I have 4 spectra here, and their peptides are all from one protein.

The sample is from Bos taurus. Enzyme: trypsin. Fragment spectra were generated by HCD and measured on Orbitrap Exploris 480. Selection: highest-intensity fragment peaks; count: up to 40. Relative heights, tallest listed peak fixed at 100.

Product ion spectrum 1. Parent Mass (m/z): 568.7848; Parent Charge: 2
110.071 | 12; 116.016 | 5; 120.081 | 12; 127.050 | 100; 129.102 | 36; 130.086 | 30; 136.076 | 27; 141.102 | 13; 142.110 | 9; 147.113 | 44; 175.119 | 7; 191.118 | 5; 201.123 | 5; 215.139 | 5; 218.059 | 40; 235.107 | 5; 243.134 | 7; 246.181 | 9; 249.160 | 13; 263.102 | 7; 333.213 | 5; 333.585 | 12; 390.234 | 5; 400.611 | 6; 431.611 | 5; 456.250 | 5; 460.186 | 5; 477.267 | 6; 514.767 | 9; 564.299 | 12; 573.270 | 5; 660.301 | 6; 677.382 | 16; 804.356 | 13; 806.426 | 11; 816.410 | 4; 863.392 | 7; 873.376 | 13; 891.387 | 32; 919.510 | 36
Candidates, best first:
#1 (+57.02)-C(+57.02)IELSSGSVK | 0.90
Marked peaks:
  147.113 y1
  246.181 y2
  333.213 y3
  390.234 y4
  477.267 y5
  564.299 y6
  677.382 y7
  806.426 y8
  919.510 y9
  218.059 b1
  460.186 b3
  573.270 b4
  660.301 b5
  804.356 b7
  891.387 b8
  129.102 y1-18
  130.086 y1-17
  873.376 b8-18
  863.392 a8
  201.123 internal LS
  215.139 internal IE-28
  243.134 internal IE

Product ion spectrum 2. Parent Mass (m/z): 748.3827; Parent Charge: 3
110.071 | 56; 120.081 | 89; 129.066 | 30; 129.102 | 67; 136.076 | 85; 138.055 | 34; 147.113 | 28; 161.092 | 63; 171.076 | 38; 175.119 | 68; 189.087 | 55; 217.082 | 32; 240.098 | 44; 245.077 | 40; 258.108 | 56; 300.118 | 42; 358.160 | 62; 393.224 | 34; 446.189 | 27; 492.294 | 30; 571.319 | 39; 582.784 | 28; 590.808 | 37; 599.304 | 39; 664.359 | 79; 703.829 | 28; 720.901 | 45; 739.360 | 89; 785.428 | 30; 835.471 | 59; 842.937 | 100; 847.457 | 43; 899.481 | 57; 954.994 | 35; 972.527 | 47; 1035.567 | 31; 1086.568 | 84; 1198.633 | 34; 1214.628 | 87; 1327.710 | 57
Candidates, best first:
#1 TSEQIDEILQNHTEIVFAR | 0.99
Marked peaks:
  175.119 y1
  393.224 y3
  492.294 y4
  835.471 y7
  972.527 y8
  1086.568 y9
  1214.628 y10
  1327.710 y11
  664.359 y11^2
  720.901 y12^2
  785.428 y13^2
  842.937 y14^2
  899.481 y15^2
  189.087 b2
  446.189 b4
  599.304 y10-17^2
  954.994 y16-17^2
  171.076 b2-18
  300.118 b3-18
  161.092 a2
  217.082 internal SE
  240.098 internal EQ-18
  245.077 internal DE
  258.108 internal EQ
  358.160 internal IDE
  110.071 imm H
  120.081 imm F

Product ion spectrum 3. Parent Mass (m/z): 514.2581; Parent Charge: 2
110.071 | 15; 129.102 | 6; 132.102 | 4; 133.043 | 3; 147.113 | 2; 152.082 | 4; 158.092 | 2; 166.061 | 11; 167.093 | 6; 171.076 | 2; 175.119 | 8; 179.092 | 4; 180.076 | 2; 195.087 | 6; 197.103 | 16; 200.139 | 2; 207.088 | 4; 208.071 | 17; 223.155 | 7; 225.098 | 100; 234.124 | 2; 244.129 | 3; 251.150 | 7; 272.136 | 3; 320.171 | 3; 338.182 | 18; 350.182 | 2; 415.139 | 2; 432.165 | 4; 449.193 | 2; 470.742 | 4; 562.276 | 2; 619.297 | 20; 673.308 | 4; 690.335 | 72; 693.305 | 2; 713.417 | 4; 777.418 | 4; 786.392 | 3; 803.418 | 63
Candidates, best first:
#1 SHIAGLC(+57.02)NR | 0.99
Marked peaks:
  175.119 y1
  449.193 y3
  562.276 y4
  619.297 y5
  690.335 y6
  803.418 y7
  470.742 y8^2
  225.098 b2
  338.182 b3
  158.092 y1-17
  272.136 y2-17
  432.165 y3-17
  673.308 y6-17
  786.392 y7-17
  207.088 b2-18
  320.171 b3-18
  197.103 a2
  223.155 internal HI-28
  251.150 internal HI
  110.071 imm H
  133.043 imm C(cam)

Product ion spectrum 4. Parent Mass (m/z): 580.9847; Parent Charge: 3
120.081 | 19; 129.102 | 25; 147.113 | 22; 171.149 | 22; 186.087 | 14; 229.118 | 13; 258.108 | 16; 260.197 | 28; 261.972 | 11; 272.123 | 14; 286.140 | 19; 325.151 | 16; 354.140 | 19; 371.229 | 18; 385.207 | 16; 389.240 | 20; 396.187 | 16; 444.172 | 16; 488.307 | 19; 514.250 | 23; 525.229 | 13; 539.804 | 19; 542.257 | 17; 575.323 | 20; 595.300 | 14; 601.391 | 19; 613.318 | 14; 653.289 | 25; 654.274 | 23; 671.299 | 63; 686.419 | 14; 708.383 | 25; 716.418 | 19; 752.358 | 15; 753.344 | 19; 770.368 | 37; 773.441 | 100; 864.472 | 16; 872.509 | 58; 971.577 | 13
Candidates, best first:
#1 QVNAEEVVVGDLVEIK | 0.99
Marked peaks:
  147.113 y1
  260.197 y2
  389.240 y3
  488.307 y4
  601.391 y5
  716.418 y6
  773.441 y7
  872.509 y8
  971.577 y9
  542.257 b5
  671.299 b6
  770.368 b7
  129.102 y1-18
  371.229 y3-18
  325.151 b3-17
  396.187 b4-17
  525.229 b5-17
  653.289 b6-18
  654.274 b6-17
  752.358 b7-18
  753.344 b7-17
  186.087 internal NA
  229.118 internal EV
  272.123 internal VGD
  286.140 internal GDL
  385.207 internal VGDL
  444.172 internal NAEE

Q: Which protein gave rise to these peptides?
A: Sodium/potassium-transporting ATPase subunit alpha (ATP1A3, F1MR06).

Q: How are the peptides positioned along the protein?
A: QVNAEEVVVGDLVEIK (183-198), SHIAGLCNR (426-434), CIELSSGSVK (463-472), TSEQIDEILQNHTEIVFAR (678-696).

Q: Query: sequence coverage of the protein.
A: Of the 1047 residues in the protein, the peptides cover 54, or 5%.